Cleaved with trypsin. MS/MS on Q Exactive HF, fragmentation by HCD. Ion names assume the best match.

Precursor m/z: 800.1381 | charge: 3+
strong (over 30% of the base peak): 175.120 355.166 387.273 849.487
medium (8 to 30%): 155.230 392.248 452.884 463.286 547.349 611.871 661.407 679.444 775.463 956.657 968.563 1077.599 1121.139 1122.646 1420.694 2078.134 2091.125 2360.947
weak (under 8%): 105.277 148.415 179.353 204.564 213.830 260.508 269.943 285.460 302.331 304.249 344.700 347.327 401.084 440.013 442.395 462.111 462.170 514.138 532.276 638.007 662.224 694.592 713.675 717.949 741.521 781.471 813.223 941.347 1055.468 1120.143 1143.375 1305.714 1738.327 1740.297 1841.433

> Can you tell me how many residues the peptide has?
Residues: 16.

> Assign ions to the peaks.
175.120 [y1], 387.273 [y3], 849.487 [y7], 1077.599 [y9], 1305.714 [y11], 968.563 [y14(2+)], 392.248 [b1], 463.286 [b2], 547.349 [b5(2+)], 611.871 [b6(2+)], 661.407 [b7(2+)], 717.949 [b8(2+)], 775.463 [b9(2+)]

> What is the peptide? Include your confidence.
(tmtpro)-SAPTK(tmtpro)EVLDSFLDLVR (secure)

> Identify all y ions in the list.
y1, y3, y7, y9, y11 and y14.

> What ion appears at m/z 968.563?
The ion at m/z 968.563 is y14(2+), corresponding to the last 14 residues (PTKEVLDSFLDLVR), charge 2+.